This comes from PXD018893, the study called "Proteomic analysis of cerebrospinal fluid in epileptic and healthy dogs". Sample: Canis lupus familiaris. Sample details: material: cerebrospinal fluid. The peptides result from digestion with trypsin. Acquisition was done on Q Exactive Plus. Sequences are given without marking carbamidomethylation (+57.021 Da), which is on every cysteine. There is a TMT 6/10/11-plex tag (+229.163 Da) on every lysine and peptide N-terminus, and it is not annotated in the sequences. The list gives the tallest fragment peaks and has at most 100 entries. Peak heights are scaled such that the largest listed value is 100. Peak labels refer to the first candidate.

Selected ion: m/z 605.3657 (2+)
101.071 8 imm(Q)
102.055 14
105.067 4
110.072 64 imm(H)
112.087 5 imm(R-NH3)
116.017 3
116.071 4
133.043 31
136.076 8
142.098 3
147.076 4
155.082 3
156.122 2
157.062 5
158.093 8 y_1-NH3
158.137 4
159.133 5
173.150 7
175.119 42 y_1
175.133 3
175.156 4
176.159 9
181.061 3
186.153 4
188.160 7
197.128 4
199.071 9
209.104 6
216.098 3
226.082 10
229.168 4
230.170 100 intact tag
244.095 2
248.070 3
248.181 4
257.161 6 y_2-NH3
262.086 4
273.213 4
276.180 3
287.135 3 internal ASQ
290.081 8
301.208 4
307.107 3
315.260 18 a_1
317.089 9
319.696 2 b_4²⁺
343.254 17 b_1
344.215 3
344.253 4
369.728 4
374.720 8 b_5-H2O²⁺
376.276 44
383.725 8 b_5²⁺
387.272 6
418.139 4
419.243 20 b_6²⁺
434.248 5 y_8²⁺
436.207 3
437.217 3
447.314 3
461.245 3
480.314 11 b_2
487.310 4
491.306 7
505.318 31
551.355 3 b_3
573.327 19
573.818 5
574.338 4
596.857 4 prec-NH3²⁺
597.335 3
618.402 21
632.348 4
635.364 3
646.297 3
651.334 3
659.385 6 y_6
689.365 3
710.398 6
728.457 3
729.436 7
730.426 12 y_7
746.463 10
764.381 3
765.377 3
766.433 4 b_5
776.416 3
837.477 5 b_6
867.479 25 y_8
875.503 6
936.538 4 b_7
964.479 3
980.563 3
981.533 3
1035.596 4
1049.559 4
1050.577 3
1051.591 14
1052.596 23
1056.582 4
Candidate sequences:
  IHASQAVVR | confident, 99%
PTMs: only the fixed ones; Elemental formula: C50[13C]4H93N16[15N]O14; Calculated monoisotopic mass: 1208.7192 Da; Cleavages seen: 8 of 8; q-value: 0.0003; From protein: Cell adhesion molecule 4 (CADM4, A0A8C0SKP1); Residues: 228-236; Species: Canis lupus; Precursor neutral mass: 1208.717 Da